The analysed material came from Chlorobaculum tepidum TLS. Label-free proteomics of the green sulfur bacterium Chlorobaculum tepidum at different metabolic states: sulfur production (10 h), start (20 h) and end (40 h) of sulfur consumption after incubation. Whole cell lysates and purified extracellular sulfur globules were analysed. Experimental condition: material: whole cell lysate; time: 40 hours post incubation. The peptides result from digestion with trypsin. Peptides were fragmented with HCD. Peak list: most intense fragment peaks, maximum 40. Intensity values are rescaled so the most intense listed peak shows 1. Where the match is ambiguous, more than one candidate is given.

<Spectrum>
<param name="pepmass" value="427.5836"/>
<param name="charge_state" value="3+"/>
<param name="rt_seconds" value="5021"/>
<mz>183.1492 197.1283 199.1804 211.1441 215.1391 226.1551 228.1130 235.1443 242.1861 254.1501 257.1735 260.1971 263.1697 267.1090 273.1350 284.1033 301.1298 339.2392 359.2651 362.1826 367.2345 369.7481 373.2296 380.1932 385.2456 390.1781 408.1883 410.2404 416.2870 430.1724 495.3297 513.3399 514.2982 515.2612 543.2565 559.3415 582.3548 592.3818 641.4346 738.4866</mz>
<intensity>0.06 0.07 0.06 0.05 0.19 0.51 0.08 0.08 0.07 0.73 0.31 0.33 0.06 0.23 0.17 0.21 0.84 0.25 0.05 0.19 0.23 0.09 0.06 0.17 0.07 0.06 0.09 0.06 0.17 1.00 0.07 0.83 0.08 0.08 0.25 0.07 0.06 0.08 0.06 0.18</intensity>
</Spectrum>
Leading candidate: YHEIPKPGVLK [99%]
Molecular formula: C61H97N15O15
Precursor mass error: +0.1 ppm
Matched intensity: 85%
Cleavages seen: 9 of 10
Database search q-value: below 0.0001
From protein: Sulfite reductase, dissimilatory-type, beta subunit (dsrB-1, Q8KE39)
Protein positions: 35-45
Precursor neutral mass: 1279.729 Da
Stretches of unproven order: L10-K11
Peak assignments: 183.1492 [int. IP-CO], 211.1441 [int. IP], 226.1551 [int. PK], 242.1861 [y2-H2O], 254.1501 [int. PGV], 257.1735 [y5++], 260.1971 [y2], 267.1090 [int. HE], 273.1350 [a2], 301.1298 [b2], 339.2392 [int. IPK], 359.2651 [y3], 362.1826 [int. HEI-H2O], 367.2345 [int. PGVL], 369.7481 [y7++], 373.2296 [y10+++], 380.1932 [int. HEI], 416.2870 [y4], 430.1724 [b3], 513.3399 [y5], 515.2612 [a4], 543.2565 [b4], 559.3415 [y10++], 592.3818 [int. PKPGVL], 641.4346 [y6], 738.4866 [y7]